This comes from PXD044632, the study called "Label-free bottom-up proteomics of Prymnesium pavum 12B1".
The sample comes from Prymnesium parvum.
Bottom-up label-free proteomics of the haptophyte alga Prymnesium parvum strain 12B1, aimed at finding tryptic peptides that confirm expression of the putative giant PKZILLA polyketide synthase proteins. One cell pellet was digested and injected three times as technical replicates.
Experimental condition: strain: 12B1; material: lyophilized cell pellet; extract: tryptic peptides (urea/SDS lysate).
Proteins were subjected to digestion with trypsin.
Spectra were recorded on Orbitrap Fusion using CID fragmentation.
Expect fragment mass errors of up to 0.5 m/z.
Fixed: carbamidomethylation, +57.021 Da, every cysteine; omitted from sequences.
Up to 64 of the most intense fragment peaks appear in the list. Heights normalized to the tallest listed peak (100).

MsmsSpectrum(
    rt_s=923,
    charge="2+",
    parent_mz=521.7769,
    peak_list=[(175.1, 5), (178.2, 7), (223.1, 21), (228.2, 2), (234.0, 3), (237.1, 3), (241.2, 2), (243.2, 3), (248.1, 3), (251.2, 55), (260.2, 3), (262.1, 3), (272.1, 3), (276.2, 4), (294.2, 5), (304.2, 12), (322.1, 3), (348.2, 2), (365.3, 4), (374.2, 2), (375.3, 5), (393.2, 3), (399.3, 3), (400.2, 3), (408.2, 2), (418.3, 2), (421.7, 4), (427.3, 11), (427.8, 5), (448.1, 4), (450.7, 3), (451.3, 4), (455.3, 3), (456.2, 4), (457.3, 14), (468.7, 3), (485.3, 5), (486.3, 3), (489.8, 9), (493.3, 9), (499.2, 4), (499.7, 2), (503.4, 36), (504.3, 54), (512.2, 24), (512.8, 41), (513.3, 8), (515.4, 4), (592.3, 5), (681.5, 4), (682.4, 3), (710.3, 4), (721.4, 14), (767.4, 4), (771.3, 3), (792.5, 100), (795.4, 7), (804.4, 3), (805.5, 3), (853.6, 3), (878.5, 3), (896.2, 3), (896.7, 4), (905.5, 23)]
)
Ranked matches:
  HLAESSGLTK: high
Modified residues: none; Molecular formula: C44H75N13O16; Backbone bonds with an ion: 6 of 9; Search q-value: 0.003; Protein: Uncharacterized protein (AB1Y20_011073, A0AB34IPF2); Order not shown by the fragments: G7-L8, T9-K10
What each peak is:
  248.1 y2
  418.3 y4
  592.3 y6
  721.4 y7
  792.5 y8
  905.5 y9
  251.2 b2
  451.3 b4
  795.4 b8
  400.2 y4-H2O
  304.2 b3-H2O
  878.5 b9-H2O
  223.1 a2
  294.2 a3
  767.4 a8
  512.8 precursor-H2O^2+